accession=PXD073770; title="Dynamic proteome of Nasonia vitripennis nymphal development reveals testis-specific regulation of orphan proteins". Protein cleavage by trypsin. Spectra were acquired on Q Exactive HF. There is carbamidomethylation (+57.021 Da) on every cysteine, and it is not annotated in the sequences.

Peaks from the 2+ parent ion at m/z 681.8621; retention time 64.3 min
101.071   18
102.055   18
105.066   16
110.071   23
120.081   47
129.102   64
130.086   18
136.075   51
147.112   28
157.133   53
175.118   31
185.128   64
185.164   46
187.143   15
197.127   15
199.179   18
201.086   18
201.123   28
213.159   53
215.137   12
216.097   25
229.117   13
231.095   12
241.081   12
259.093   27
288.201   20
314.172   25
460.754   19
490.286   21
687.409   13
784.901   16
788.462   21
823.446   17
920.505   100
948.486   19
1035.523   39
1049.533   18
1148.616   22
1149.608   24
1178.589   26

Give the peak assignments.
imm(E)	102.055
imm(F)	120.081
y1-H2O	129.102
y1-NH3	130.086
y1	147.112
a2	157.133
b2	185.128
b3	314.172
y8²⁺	460.754
y4	490.286
y7	823.446
y8	920.505
y10	1178.589

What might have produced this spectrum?
LAEEPSFVTELK (confident)
Likely also present: VLLSCTATNILR (2+), giving y1 175.118, b2 213.159, y2 288.201, y6 687.409, y7 788.462, y8 948.486, y9 1035.523